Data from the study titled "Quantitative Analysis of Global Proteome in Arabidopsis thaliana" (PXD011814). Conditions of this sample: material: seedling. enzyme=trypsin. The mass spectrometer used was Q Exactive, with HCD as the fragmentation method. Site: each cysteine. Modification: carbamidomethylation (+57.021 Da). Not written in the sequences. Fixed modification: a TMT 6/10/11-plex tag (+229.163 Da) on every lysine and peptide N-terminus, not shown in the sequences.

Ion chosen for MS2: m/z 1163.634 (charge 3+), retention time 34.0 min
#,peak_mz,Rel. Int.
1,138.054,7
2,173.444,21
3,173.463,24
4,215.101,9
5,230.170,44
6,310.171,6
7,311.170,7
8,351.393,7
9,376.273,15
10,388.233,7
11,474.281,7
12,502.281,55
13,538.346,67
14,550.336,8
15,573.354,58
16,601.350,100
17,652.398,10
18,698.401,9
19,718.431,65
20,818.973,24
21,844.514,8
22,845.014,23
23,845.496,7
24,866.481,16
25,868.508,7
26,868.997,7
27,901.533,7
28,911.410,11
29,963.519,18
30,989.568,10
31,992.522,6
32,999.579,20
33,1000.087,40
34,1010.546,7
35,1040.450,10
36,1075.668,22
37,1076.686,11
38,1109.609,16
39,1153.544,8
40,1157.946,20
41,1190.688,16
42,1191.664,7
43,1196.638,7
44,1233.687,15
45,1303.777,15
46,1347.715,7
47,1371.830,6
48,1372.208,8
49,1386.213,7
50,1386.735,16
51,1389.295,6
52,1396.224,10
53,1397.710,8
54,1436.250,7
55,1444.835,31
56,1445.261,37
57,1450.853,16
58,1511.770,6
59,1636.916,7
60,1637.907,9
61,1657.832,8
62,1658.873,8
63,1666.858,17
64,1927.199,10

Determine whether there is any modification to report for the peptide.
None.

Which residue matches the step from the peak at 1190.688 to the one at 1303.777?
Difference 113.089, in line with leucine or isoleucine (L/I) (residue mass 113.084).

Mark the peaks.
- 376.27: y1
- 550.34: y3
- 718.43: y5
- 1075.67: y6
- 538.35: y6++
- 1190.69: y7
- 1303.78: y8
- 652.40: y8++
- 1450.85: y9
- 1636.92: y10
- 818.97: y10++
- 868.51: y11++
- 989.57: y13++
- 1347.72: y21++
- 1396.22: y22++
- 388.23: b2
- 502.28: b3
- 601.35: b4
- 698.40: b5
- 866.48: b7
- 1010.55: b9
- 1109.61: b10
- 1196.64: b11
- 1511.77: b14
- 1386.21: b22++
- 1436.25: y23-NH3++
- 992.52: b9-H2O
- 474.28: a3
- 573.35: a4
- 1157.95: precursor-NH3+++
- 311.17: int NVP
- 230.17: cleaved tag
- 1637.91: y10 13C

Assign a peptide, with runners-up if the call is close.
TGNVPPAGSVSAEDELVWFLDKPASSK
Est. probability: 99%

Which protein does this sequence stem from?
6-phosphogluconolactonase 3, chloroplastic (PGL3, Q84WW2), residues 298 to 324 (not unique: other genes encoding it, 2).

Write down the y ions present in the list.
y1, y3, y5, y6, y7, y8, y9, y10, y11, y13, y21 and y22.

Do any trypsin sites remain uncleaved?
No, none.